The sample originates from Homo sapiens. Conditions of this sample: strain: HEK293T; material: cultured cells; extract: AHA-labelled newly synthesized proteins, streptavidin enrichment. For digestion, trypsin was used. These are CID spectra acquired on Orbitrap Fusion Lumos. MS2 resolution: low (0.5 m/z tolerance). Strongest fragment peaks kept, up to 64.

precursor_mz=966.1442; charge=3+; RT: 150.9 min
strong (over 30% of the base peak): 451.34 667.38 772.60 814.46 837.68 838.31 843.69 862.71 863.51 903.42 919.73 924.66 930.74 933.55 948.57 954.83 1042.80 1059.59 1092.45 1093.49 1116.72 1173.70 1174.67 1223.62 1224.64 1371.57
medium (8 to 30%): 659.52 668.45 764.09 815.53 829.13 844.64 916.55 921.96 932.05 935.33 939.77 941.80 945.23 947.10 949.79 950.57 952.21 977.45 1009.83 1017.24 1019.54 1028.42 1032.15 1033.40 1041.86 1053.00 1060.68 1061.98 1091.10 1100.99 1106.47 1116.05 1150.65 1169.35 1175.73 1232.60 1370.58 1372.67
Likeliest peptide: [TMTpro]-QLLLASENPQQFMDYFSEEFR (confident)
Modified residues: a TMTpro tag on the N-terminus; Molecular formula: C125[13C]7H195N29[15N]2O40S; Error: +1.2 ppm; Share of listed intensity explained: 49%; Cleavages seen: 14 of 20; Source protein: DNA/RNA-binding protein KIN17 (KIN, O60870); Residues: 53-73; Organism: Homo sapiens
Peak identities: 451.34 = y3+ +EFR, 667.38 = y5+ +SE, 814.46 = y6+ +F, 977.45 = y7+ +Y, 1092.45 = y8+ +D, 1223.62 = y9+ +M, 1370.58 = y10+ +F, 862.71 = y13++ +PQQ, 919.73 = y14++ +N, 1232.60 = y20++, 659.52 = b3+ +[TMTpro]-QLL, 772.60 = b4+ +L, 843.69 = b5+ +A, 930.74 = b6+ +S, 1059.59 = b7+ +E, 1173.70 = b8+ +N, 764.09 = b11++ +PQQ, 837.68 = b12++ +F, 903.42 = b13++ +M, 668.45 = y5+ M+1, 815.53 = y6+ M+1, 844.64 = b5+ M+1, 1060.68 = b7+ M+1, 1174.67 = b8+ M+1